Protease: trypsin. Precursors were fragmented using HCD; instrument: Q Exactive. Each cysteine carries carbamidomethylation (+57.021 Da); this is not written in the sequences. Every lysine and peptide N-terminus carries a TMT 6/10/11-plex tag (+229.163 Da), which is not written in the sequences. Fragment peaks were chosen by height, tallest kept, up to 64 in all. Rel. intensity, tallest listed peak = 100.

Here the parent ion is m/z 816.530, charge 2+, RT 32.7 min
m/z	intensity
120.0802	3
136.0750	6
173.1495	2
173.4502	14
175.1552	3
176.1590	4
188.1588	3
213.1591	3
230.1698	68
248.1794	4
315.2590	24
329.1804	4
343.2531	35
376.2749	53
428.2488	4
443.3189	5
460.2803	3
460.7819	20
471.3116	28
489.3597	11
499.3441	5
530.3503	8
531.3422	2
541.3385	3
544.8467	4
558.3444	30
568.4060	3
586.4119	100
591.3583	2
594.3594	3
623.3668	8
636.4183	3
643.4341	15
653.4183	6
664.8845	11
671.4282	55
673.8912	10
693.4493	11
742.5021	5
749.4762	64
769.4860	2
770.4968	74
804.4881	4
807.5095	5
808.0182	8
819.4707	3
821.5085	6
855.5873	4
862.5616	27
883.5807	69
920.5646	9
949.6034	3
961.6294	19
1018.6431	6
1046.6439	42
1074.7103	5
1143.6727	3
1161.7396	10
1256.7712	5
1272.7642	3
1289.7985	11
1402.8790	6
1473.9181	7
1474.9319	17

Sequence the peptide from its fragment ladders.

With m/z 816.530 and charge 2+, the precursor has a neutral mass of 1631.045 Da.

y-ion ladder, read starting at the C-terminus, from H2O plus a proton (19.018):
y1 376.2749: +357.2571 = K(+229.16)
y2 489.3597: +113.0848 = L/I
y3 586.4119: +97.0522 = P
y4 749.4762: +163.0643 = Y
y5 862.5616: +113.0854 = L/I
y6 961.6294: +99.0678 = V
y7 1074.7103: +113.0809 = L/I
y8 1161.7396: +87.0293 = S
y9 1289.7985: +128.0589 = Q
The whole peptide (MH+) lies 342.25 above the last y ion, matching L/I with the terminal +229.16

b-ion series, N-terminus onward, starting at 1.007 (a proton):
b1 343.2531: +342.2458 = L/I with the terminal +229.16
b2 471.3116: +128.0585 = Q
b3 558.3444: +87.0328 = S
b4 671.4282: +113.0838 = L/I
b5 770.4968: +99.0686 = V
b6 883.5807: +113.0839 = L/I
b7 1046.6439: +163.0632 = Y
b9 1256.7712: +210.1273 = a mass that would fit L/I + P
Subtracting water and the last b ion from MH+: 357.27 = K(+229.16)

Matched to IQSLVIYPIK, 1631.043 Da calc. These steps cannot tell L from I.

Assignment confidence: 99%
Assigned peaks:
  586.4119 y3
  770.4968 b5
  883.5807 b6
  230.1698 intact tag
  749.4762 y4
  671.4282 b4
  376.2749 y1
  1046.6439 b7
  343.2531 b1
  558.3444 b3
  471.3116 b2
  862.5616 y5
  315.2590 a1
  961.6294 y6
  643.4341 a4
  489.3597 y2
  1289.7985 y9
  1161.7396 y8
  808.0182 precursor-NH3++
  530.3503 a3
  653.4183 b4-H2O
  136.0750 imm Y
  1018.6431 a7
  1074.7103 y7
  742.5021 a5
  443.3189 a2
  1256.7712 b9
  428.2488 QSLV internal
  855.5873 a6
  329.1804 QSL internal
  1272.7642 y9-NH3
  213.1591 LV internal